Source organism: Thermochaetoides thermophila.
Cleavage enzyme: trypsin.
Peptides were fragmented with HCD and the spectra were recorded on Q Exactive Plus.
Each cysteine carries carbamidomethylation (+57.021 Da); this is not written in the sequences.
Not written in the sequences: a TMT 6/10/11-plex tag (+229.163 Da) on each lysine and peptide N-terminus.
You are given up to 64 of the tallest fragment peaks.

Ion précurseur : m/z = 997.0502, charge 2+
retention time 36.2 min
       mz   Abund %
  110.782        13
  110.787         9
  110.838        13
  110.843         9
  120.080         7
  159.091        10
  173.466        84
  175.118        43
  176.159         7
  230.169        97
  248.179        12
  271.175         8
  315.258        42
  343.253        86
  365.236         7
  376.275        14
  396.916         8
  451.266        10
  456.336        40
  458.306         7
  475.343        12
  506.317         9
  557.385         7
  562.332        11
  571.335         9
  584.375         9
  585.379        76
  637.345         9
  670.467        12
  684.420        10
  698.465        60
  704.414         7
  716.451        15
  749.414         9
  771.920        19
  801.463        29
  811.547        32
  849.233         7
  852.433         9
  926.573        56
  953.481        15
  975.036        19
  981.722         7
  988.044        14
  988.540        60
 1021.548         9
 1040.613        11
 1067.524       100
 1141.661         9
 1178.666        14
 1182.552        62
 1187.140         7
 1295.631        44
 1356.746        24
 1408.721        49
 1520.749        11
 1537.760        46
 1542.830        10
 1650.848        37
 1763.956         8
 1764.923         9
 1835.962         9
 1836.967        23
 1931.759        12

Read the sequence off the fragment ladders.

The precursor at m/z 997.0502 with charge 2+ has a neutral mass of 1992.086 Da.

y ladder as read from the C-terminus, with water plus a proton (19.018) as the base:
y1 175.118: +156.100 = R
y3 451.266: +276.148 = possibly L/I + Y
y4 637.345: +186.079 = W
y6 852.433: +215.088 = possibly N + T, or Q + S
y7 953.481: +101.048 = T
y8 1067.524: +114.043 = N
y9 1182.552: +115.028 = D
y10 1295.631: +113.079 = L/I
y11 1408.721: +113.090 = L/I
y12 1537.760: +129.039 = E
y13 1650.848: +113.088 = L/I
The last y ion falls 342.25 short of MH+, which corresponds to L/I with the terminal +229.16

The b series is read from the N-terminus and starts from a proton (1.007):
b1 343.253: +342.246 = L/I with the terminal +229.16
b2 456.336: +113.083 = L/I
b3 585.379: +129.043 = E
b4 698.465: +113.086 = L/I
b5 811.547: +113.082 = L/I
b6 926.573: +115.026 = D
b7 1040.613: +114.040 = N
b8 1141.661: +101.048 = T
b10 1356.746: +215.085 = possibly N + T, or Q + S
b11 1542.830: +186.084 = W
Beyond the last b ion, up to the whole peptide (MH+, less water): 432.25 = a gap (residues unknown)

The steps fix LLELLDNT[gap 215.085]W[gap 276.148]R, where a mass stands for residues that they leave open. I and L are not distinguished.

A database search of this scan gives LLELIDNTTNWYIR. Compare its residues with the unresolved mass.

Gap 215.085 -> TN (215.091)
Gap 276.148 -> YI (276.147)
Calculated mass 1992.088 Da; observed 1992.086 Da.

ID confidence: 99%
Peaks accounted for:
1067.524,y8
230.169,tag ion
343.253,b1
585.379,b3
1182.552,y9
698.465,b4
988.540,precursor-NH3^2+
926.573,b6
1408.721,y11
1537.760,y12
1295.631,y10
175.118,y1
315.258,a1
456.336,b2
1650.848,y13
811.547,b5
1356.746,b10
953.481,y7
988.044,precursor-H2O^2+
670.467,a4
1040.613,b7
451.266,y3
159.091,imm W
1542.830,b11
637.345,y4
1141.661,b8
852.433,y6
271.175,y2-NH3
557.385,a3